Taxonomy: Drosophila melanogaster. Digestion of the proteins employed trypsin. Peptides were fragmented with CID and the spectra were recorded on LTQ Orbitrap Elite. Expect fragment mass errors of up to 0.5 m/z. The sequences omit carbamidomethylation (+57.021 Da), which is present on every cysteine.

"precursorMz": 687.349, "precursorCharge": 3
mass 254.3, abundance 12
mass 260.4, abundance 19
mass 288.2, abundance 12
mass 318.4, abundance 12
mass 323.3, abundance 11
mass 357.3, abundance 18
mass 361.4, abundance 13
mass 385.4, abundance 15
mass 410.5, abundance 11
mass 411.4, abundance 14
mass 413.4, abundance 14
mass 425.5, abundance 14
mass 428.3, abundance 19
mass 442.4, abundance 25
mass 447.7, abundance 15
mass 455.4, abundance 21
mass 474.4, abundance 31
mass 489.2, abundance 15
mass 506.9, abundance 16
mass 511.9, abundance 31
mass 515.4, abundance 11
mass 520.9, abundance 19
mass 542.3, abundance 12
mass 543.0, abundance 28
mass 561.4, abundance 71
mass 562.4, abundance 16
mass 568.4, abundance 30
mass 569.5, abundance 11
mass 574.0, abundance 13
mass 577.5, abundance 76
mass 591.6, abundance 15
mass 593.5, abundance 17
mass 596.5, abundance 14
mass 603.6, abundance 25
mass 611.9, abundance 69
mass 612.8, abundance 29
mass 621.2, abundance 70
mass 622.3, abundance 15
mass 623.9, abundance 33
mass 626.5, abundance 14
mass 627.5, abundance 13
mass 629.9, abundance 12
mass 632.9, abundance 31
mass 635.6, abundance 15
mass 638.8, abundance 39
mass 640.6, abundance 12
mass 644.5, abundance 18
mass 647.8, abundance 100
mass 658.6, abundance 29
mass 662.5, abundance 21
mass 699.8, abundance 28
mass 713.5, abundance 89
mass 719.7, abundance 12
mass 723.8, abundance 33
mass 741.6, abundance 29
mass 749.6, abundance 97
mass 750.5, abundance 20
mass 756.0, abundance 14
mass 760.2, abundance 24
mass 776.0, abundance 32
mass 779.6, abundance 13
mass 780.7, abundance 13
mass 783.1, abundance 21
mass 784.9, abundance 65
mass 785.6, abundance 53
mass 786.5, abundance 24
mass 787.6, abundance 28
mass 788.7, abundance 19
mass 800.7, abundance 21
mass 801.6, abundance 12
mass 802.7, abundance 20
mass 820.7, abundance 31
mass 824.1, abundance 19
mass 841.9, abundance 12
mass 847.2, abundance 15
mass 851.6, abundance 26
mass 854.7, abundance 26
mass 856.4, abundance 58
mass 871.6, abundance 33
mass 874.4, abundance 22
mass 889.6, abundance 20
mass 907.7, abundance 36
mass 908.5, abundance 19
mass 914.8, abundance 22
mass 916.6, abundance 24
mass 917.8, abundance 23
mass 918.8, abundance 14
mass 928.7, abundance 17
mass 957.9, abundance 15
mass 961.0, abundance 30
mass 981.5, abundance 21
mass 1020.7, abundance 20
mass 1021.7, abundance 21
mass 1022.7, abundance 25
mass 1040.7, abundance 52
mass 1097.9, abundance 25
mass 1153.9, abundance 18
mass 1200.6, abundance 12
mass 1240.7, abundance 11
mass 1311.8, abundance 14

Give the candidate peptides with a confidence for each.
GAGQGAGQAQTLISASTSLEGR (99%)

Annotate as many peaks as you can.
* 361.4 = y3
* 474.4 = y4
* 561.4 = y5
* 662.5 = y6
* 749.6 = y7
* 820.7 = y8
* 907.7 = y9
* 1020.7 = y10
* 874.4 = y18++
* 442.4 = b6
* 1040.7 = b12
* 520.9 = b12++
* 577.5 = b13++
* 1240.7 = b14
* 621.2 = b14++
* 1311.8 = b15
* 644.5 = y6-H2O
* 889.6 = y9-H2O
* 1022.7 = b12-H2O
* 511.9 = b12-H2O++
* 611.9 = b14-H2O++
* 647.8 = b15-H2O++
* 562.4 = y5 isotope
* 750.5 = y7 isotope
* 908.5 = y9 isotope